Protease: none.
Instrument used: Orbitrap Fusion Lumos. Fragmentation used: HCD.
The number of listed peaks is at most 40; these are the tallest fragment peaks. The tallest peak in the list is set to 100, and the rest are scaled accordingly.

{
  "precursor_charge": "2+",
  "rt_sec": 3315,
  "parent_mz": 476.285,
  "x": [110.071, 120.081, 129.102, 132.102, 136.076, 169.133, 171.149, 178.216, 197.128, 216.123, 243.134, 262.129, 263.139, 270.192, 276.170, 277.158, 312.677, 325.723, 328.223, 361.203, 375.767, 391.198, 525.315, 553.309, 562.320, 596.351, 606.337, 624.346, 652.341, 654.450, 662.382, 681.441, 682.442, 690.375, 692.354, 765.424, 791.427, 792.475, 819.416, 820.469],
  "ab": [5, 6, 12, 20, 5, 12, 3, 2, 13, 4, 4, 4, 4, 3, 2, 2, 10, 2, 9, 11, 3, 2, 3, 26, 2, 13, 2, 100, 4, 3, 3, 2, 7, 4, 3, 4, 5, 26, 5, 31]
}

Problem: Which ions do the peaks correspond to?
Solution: {"b6+": 624.346, "b8+": 820.469, "a8+": 792.475, "b5+": 553.309, "y1+": 132.102, "a6+": 596.351, "internal PV": 197.128, "internal PV-CO": 169.133, "b7++": 361.203, "b6++": 312.677, "y3+": 328.223, "b2+": 270.192, "a5+": 525.315, "b5++": 277.158, "b6-H2O+": 606.337}

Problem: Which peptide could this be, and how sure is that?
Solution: RLPGEAPVI
Assignment confidence: 99%